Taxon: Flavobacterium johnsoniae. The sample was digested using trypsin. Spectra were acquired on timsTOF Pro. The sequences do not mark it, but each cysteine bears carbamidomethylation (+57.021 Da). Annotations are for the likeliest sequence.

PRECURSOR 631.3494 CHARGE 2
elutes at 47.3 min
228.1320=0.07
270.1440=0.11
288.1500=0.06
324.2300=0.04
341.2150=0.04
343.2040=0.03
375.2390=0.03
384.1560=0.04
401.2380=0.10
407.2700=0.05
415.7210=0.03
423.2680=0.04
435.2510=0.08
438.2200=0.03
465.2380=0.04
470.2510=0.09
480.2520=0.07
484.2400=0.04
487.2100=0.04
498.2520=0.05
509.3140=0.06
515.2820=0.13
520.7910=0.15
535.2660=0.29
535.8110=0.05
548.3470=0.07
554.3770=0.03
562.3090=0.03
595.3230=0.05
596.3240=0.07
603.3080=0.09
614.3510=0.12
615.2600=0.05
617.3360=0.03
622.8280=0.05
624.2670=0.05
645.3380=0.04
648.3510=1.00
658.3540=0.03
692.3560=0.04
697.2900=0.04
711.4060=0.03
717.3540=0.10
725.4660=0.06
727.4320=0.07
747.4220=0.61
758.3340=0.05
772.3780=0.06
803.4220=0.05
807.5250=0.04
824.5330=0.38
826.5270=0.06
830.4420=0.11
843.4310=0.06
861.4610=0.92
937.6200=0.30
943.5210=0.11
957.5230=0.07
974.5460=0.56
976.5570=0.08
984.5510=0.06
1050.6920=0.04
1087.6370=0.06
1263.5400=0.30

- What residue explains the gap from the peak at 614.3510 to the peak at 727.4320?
  A gap of 113.0810 fits leucine or isoleucine (L/I), residue mass 113.0841.

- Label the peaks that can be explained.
  375.2390: y3 +ISR; 535.2660: y4 +C; 648.3510: y5 +L; 747.4220: y6 +V; 861.4610: y7 +N; 974.5460: y8 +L; 1087.6370: y9 +I; 288.1500: b3 +SSI; 401.2380: b4 +L; 515.2820: b5 +N; 614.3510: b6 +V; 727.4320: b7 +L; 957.5230: y8-NH3; 535.8110: y9-NH3++; 270.1440: b3-H2O; 498.2520: b5-NH3; 622.8280: precursor-NH3++; 228.1320: LN internal

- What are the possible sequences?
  {"SSILNVLCISR": "confident"}